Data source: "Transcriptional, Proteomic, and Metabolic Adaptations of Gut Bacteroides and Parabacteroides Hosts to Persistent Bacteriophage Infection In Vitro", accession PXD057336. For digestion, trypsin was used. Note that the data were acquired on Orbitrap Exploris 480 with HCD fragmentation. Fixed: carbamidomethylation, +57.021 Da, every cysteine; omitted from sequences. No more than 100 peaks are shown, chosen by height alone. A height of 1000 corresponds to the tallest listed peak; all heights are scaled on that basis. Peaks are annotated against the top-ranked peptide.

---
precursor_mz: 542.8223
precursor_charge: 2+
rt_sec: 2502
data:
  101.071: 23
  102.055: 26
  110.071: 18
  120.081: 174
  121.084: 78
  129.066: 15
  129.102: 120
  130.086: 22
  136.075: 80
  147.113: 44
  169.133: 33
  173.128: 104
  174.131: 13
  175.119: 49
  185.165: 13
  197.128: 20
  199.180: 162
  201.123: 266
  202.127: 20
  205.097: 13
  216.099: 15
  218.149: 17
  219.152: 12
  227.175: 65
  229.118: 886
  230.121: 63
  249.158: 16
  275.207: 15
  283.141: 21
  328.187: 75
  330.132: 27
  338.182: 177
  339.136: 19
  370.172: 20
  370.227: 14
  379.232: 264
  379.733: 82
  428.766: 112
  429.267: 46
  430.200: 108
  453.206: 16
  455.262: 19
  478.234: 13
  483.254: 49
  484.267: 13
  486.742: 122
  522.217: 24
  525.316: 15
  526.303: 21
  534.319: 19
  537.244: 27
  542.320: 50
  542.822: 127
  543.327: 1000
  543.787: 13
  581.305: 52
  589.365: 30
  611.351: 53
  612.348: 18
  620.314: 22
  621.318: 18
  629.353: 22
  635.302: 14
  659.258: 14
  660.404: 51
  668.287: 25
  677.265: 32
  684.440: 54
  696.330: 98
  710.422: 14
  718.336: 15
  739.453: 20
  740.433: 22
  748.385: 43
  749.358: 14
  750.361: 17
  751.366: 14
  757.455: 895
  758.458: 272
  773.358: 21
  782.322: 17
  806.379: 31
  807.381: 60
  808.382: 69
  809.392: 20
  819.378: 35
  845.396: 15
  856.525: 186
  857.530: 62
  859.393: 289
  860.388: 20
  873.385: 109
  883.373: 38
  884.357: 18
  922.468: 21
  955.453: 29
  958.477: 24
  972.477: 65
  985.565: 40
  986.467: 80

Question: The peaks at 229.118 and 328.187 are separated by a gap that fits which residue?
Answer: Gap 99.069: valine (V), residue mass 99.068.

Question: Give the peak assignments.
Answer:
147.113 y1 +K
275.207 y2 +K
589.365 y5 +SNL
660.404 y6 +A
757.455 y7 +P
379.232 y7(2+)
856.525 y8 +V
428.766 y8(2+)
985.565 y9 +E
229.118 b2 +VE
328.187 b3 +V
129.102 y1-18
130.086 y1-17
740.433 y7-17
370.227 y7-18(2+)
201.123 a2
542.822 parent(2+)
169.133 internal-VP-28
197.128 internal-VP
370.172 internal-PASN
483.254 internal-PASNL
611.351 internal-PASNLK
102.055 Imm-E
202.127 a2 M+1
230.121 b2 M+1
379.733 y7(2+) M+1
429.267 y8(2+) M+1
612.348 internal-PASNLK M+1
758.458 y7 M+1
857.530 y8 M+1

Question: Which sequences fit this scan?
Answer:
1. VEVPASNLKK - 99%

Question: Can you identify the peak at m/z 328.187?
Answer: The ion b3 accounts for m/z 328.187: the first 3 residues (VEV), charge 1+.

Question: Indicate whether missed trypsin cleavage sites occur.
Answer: 1 left uncut: after K9.

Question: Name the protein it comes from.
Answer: Small ribosomal subunit protein uS8 (rpsH, Q8A490, Bacteroides thetaiotaomicron), residues 23 to 32; the same sequence is also encoded elsewhere (other genes: 3).